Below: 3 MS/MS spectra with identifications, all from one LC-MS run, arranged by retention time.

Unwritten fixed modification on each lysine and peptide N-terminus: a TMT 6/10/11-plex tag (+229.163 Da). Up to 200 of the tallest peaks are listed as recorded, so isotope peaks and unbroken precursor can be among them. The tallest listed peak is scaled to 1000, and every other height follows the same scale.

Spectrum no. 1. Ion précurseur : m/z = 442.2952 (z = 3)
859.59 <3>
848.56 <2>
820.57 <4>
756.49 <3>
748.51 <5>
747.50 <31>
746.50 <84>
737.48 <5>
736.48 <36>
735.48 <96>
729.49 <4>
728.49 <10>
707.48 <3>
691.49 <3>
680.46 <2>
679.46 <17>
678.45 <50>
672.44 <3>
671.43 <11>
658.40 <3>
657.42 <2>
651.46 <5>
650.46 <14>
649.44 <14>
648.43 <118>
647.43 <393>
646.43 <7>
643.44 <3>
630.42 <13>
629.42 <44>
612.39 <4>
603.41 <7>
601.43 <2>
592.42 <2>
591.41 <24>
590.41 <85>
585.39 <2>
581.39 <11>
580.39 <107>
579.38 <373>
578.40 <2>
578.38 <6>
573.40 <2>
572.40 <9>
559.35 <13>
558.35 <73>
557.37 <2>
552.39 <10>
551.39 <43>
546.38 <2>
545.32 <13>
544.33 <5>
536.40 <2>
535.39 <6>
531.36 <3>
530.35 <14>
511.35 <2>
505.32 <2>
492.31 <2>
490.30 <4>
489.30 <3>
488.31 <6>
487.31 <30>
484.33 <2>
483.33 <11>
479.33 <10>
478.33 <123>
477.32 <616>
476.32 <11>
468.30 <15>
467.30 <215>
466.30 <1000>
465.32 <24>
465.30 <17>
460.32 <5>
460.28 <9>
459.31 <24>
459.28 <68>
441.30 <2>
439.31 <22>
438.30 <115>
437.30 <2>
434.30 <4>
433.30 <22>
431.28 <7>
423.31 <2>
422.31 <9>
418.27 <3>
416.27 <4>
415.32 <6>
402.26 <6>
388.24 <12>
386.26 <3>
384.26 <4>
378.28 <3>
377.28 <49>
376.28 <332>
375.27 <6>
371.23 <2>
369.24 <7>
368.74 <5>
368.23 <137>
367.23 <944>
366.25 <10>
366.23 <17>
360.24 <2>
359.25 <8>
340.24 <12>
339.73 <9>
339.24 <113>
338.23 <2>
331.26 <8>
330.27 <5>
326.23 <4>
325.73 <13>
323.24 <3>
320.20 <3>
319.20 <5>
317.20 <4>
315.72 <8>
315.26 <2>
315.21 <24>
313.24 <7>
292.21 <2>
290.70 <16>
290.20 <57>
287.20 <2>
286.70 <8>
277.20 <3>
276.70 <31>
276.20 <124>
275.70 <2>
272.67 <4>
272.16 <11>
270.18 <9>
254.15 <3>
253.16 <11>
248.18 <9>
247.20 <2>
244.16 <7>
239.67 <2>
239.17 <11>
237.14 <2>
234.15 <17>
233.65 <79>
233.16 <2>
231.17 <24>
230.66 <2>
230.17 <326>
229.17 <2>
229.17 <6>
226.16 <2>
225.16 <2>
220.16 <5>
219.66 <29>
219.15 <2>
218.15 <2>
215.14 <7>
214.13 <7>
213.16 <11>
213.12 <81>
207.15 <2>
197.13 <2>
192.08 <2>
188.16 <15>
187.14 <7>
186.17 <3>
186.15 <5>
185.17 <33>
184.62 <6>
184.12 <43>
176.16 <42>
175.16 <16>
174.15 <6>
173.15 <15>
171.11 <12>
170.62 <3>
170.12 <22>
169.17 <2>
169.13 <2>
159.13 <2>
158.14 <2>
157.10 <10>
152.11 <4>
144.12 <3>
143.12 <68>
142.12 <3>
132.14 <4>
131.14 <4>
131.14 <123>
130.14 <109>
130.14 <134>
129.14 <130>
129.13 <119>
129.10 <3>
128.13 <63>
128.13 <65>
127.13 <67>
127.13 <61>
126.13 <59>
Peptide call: HVLVGLTK, probability 99%
Formula: C56[13C]8H111N13[15N]2O14; Precursor error: -0.5 ppm; Cleavages seen: 7 of 7; Protein's organism: Drosophila melanogaster
Marked peaks:
376.28 y1
477.32 y2
239.17 y2++
590.41 y3
647.43 y4
746.50 y5
859.59 y6
367.23 b1
184.12 b1++
466.30 b2
233.65 b2++
579.38 b3
290.20 b3++
678.45 b4
339.73 b4++
735.48 b5
848.56 b6
359.25 y1-NH3
459.31 y2-H2O
572.40 y3-H2O
286.70 y3-H2O++
629.42 y4-H2O
315.21 y4-H2O++
728.49 y5-H2O
339.24 a1
438.30 a2
551.39 a3
650.46 a4
707.48 a5
820.57 a6
129.10 internal VG-CO
143.12 internal GL-CO
157.10 internal VG
171.11 internal GL
185.17 internal VL-CO
187.14 internal LT-CO
197.13 internal LT-H2O
213.16 internal VL
215.14 internal LT
254.15 internal GLT-H2O
270.18 internal LVG
272.16 internal GLT
371.23 internal VGLT
230.17 whole tag
126.13 reporter
127.13 reporter
127.13 reporter
128.13 reporter
128.13 reporter
129.13 reporter
129.14 reporter
130.14 reporter
130.14 reporter
131.14 reporter
131.14 reporter
132.14 reporter isotope
144.12 internal GL-CO isotope
184.62 b1++ isotope
186.17 internal VL-CO isotope
231.17 whole tag isotope
234.15 b2++ isotope
239.67 y2++ isotope
287.20 y3-H2O++ isotope
290.70 b3++ isotope
315.72 y4-H2O++ isotope
340.24 a1 isotope
368.23 b1 isotope
369.24 b1 2nd isotope
377.28 y1 isotope
378.28 y1 2nd isotope
439.31 a2 isotope
460.32 y2-H2O isotope
467.30 b2 isotope
468.30 b2 2nd isotope
478.33 y2 isotope
479.33 y2 2nd isotope
552.39 a3 isotope
573.40 y3-H2O isotope
580.39 b3 isotope
581.39 b3 2nd isotope
591.41 y3 isotope
592.42 y3 2nd isotope
630.42 y4-H2O isotope
648.43 y4 isotope
649.44 y4 2nd isotope
651.46 a4 isotope
679.46 b4 isotope
680.46 b4 2nd isotope
729.49 y5-H2O isotope
736.48 b5 isotope
737.48 b5 2nd isotope
747.50 y5 isotope
748.51 y5 2nd isotope

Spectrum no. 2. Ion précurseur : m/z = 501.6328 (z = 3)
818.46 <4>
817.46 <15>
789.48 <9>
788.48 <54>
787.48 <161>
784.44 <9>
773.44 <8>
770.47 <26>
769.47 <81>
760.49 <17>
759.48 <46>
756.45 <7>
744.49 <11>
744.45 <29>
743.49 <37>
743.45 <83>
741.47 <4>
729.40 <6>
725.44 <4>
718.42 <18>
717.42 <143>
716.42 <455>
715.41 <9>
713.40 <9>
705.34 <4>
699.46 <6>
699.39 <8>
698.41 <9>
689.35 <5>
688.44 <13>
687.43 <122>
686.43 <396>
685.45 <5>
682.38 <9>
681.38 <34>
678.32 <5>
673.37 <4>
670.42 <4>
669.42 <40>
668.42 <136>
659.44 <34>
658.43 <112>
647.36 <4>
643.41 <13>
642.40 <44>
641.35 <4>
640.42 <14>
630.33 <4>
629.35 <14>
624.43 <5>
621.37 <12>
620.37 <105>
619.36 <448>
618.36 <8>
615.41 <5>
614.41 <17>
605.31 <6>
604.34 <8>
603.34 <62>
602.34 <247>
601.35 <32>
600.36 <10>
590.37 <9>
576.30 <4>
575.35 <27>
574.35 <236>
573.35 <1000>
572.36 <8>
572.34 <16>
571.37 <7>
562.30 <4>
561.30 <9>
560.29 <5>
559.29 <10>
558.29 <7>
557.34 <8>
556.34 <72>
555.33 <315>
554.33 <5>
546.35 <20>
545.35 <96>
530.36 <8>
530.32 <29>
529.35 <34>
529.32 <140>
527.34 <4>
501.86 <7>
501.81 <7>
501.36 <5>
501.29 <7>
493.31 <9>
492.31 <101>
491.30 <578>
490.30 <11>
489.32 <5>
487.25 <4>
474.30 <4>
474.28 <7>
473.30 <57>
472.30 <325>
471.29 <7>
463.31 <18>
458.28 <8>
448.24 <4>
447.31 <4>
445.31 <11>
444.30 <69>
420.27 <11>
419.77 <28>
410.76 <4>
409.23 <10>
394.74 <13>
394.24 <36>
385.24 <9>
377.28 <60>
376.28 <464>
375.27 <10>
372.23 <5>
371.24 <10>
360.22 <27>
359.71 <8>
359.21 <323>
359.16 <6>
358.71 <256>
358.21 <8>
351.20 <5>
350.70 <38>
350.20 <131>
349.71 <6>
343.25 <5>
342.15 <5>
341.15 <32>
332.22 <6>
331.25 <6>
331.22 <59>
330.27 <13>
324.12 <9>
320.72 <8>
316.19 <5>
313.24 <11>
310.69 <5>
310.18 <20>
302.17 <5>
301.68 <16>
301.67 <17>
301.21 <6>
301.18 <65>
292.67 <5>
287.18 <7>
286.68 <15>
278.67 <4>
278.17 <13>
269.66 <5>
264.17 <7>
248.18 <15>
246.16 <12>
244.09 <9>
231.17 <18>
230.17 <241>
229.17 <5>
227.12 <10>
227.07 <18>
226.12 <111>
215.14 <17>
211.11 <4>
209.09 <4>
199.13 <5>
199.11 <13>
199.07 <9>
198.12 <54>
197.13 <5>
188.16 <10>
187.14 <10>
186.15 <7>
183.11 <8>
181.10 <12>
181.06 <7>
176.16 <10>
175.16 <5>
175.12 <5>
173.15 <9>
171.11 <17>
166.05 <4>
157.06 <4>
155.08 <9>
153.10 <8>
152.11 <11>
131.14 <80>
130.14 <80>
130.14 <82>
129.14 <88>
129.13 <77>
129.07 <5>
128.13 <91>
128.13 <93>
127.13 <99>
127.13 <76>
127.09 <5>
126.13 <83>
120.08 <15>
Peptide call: ELTITPQDK, probability 99%
Formula: C61[13C]8H117N13[15N]2O21; Precursor error: +0.5 ppm; Cleavages seen: 8 of 8; Protein's organism: Drosophila melanogaster
Marked peaks:
376.28 y1
491.30 y2
246.16 y2++
619.36 y3
310.18 y3++
716.42 y4
358.71 y4++
817.46 y5
409.23 y5++
359.21 b1
472.30 b2
573.35 b3
686.43 b4
787.48 b5
474.28 y2-NH3
601.35 y3-H2O
602.34 y3-NH3
301.18 y3-H2O++
301.67 y3-NH3++
698.41 y4-H2O
699.39 y4-NH3
349.71 y4-H2O++
350.20 y4-NH3++
555.33 b3-H2O
668.42 b4-H2O
769.47 b5-H2O
331.22 a1
444.30 a2
545.35 a3
658.43 a4
759.48 a5
171.11 internal TP-CO
181.10 internal TP-H2O
187.14 internal LT-CO
197.13 internal LT-H2O
198.12 internal PQ-CO
199.11 internal TP
215.14 internal LT
226.12 internal PQ
244.09 internal QD
316.19 internal TIT
341.15 internal PQD
230.17 whole tag
126.13 reporter
127.13 reporter
127.13 reporter
128.13 reporter
128.13 reporter
129.13 reporter
129.14 reporter
130.14 reporter
130.14 reporter
131.14 reporter
199.13 internal PQ-CO isotope
227.12 internal PQ isotope
231.17 whole tag isotope
301.68 y3-H2O++ isotope
302.17 y3-NH3++ isotope
310.69 y3++ isotope
332.22 a1 isotope
342.15 internal PQD isotope
350.70 y4-NH3++ isotope
351.20 y4-NH3++ 2nd isotope
360.22 b1 isotope
377.28 y1 isotope
445.31 a2 isotope
473.30 b2 isotope
474.30 b2 2nd isotope
492.31 y2 isotope
493.31 y2 2nd isotope
546.35 a3 isotope
556.34 b3-H2O isotope
557.34 b3-H2O 2nd isotope
574.35 b3 isotope
575.35 b3 2nd isotope
603.34 y3-NH3 isotope
604.34 y3-NH3 2nd isotope
620.37 y3 isotope
621.37 y3 2nd isotope
659.44 a4 isotope
669.42 b4-H2O isotope
670.42 b4-H2O 2nd isotope
687.43 b4 isotope
688.44 b4 2nd isotope
717.42 y4 isotope
718.42 y4 2nd isotope
760.49 a5 isotope
770.47 b5-H2O isotope
788.48 b5 isotope
789.48 b5 2nd isotope
818.46 y5 isotope

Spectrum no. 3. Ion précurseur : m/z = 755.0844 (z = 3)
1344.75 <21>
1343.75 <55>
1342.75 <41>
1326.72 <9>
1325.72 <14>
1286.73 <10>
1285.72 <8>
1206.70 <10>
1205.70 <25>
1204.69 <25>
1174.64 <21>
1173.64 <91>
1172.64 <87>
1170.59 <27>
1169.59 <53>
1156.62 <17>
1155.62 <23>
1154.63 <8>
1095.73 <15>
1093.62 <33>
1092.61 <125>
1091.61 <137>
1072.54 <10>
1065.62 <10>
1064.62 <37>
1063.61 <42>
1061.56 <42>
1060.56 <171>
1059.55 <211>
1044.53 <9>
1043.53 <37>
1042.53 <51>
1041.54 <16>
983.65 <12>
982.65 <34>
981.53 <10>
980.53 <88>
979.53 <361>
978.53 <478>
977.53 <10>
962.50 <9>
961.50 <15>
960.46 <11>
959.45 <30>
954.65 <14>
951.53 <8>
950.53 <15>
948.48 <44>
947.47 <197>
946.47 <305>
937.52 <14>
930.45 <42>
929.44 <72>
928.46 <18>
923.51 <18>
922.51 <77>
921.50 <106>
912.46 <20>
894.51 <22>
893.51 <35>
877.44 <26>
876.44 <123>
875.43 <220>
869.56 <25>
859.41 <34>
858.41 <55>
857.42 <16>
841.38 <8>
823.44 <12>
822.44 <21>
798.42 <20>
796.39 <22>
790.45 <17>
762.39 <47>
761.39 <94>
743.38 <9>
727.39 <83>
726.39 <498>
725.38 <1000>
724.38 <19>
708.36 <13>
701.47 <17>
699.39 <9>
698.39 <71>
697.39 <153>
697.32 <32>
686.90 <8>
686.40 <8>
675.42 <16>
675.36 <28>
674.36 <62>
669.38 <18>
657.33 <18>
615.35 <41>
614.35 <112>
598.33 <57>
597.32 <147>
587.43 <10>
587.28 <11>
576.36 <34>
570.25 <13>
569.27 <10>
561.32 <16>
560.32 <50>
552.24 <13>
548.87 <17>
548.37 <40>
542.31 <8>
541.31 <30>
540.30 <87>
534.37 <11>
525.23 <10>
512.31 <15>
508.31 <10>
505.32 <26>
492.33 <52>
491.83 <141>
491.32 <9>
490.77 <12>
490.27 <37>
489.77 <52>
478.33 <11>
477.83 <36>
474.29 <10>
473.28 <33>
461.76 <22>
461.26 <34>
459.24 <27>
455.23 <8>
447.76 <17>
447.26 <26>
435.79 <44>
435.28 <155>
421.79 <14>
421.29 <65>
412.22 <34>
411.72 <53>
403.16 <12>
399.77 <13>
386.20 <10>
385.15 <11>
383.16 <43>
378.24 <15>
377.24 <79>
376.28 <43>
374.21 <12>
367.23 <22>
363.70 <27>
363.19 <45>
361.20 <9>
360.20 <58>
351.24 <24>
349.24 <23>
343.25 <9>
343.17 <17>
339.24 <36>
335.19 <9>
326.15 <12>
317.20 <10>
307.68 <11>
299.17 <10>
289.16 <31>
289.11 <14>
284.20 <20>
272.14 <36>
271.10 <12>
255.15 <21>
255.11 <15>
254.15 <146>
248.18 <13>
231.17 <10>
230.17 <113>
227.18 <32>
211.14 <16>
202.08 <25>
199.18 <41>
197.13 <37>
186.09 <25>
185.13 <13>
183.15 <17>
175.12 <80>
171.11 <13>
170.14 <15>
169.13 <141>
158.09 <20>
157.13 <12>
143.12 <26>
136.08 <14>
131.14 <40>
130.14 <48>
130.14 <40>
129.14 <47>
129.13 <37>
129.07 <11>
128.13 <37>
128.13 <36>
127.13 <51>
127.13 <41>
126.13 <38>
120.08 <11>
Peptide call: FYGQPVGIILANSNSLANR, probability 99%
Formula: C99[13C]4H164N27[15N]O29; Precursor error: -0.4 ppm; Cleavages seen: 18 of 18; Protein's organism: Drosophila melanogaster
Marked peaks:
175.12 y1
289.16 y2
360.20 y3
473.28 y4
560.32 y5
674.36 y6
761.39 y7
875.43 y8
946.47 y9
1059.55 y10
1172.64 y11
1285.72 y12
1342.75 y13
377.24 b1
540.30 b2
597.32 b3
725.38 b4
822.44 b5
921.50 b6
978.53 b7
1091.61 b8
1204.69 b9
158.09 y1-NH3
272.14 y2-NH3
343.17 y3-NH3
657.33 y6-NH3
743.38 y7-H2O
857.42 y8-H2O
858.41 y8-NH3
928.46 y9-H2O
929.44 y9-NH3
1041.54 y10-H2O
1042.53 y10-NH3
1154.63 y11-H2O
1155.62 y11-NH3
1325.72 y13-NH3
708.36 b4-NH3
961.50 b7-NH3
349.24 a1
512.31 a2
697.39 a4
893.51 a6
950.53 a7
1063.61 a8
143.12 internal GI-CO
157.13 internal LA-CO
169.13 internal PV-CO
171.11 internal GI
185.13 internal LA
186.09 internal GQ
197.13 internal PV
199.18 internal II-CO
202.08 internal NS
227.18 internal II
254.15 internal PVG
271.10 internal SNS-H2O
284.20 internal GII
289.11 internal SNS
367.23 internal PVGI
386.20 internal LANS
403.16 internal NSNS
120.08 immonium F
136.08 immonium Y
230.17 whole tag
126.13 reporter
127.13 reporter
127.13 reporter
128.13 reporter
128.13 reporter
129.13 reporter
129.14 reporter
130.14 reporter
130.14 reporter
131.14 reporter
170.14 internal PV-CO isotope
231.17 whole tag isotope
255.15 internal PVG isotope
361.20 y3 isotope
378.24 b1 isotope
474.29 y4 isotope
541.31 b2 isotope
542.31 b2 2nd isotope
561.32 y5 isotope
598.33 b3 isotope
675.36 y6 isotope
698.39 a4 isotope
699.39 a4 2nd isotope
726.39 b4 isotope
727.39 b4 2nd isotope
762.39 y7 isotope
823.44 b5 isotope
859.41 y8-NH3 isotope
876.44 y8 isotope
877.44 y8 2nd isotope
894.51 a6 isotope
922.51 b6 isotope
923.51 b6 2nd isotope
930.45 y9-NH3 isotope
947.47 y9 isotope
948.48 y9 2nd isotope
951.53 a7 isotope
962.50 b7-NH3 isotope
979.53 b7 isotope
980.53 b7 2nd isotope
981.53 b7 3rd isotope
1043.53 y10-NH3 isotope
1044.53 y10-NH3 2nd isotope
1060.56 y10 isotope
1061.56 y10 2nd isotope
1064.62 a8 isotope
1065.62 a8 2nd isotope
1092.61 b8 isotope
1093.62 b8 2nd isotope
1156.62 y11-NH3 isotope
1173.64 y11 isotope
1174.64 y11 2nd isotope
1205.70 b9 isotope
1206.70 b9 2nd isotope
1286.73 y12 isotope
1326.72 y13-NH3 isotope
1343.75 y13 isotope
1344.75 y13 2nd isotope

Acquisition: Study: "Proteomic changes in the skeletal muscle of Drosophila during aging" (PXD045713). The sample material stems from Drosophila melanogaster. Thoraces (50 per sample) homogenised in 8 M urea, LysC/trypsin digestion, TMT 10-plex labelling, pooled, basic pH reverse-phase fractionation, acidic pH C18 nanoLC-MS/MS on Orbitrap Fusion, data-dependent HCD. The proteins underwent trypsin digestion. Instrument: Orbitrap Fusion, HCD.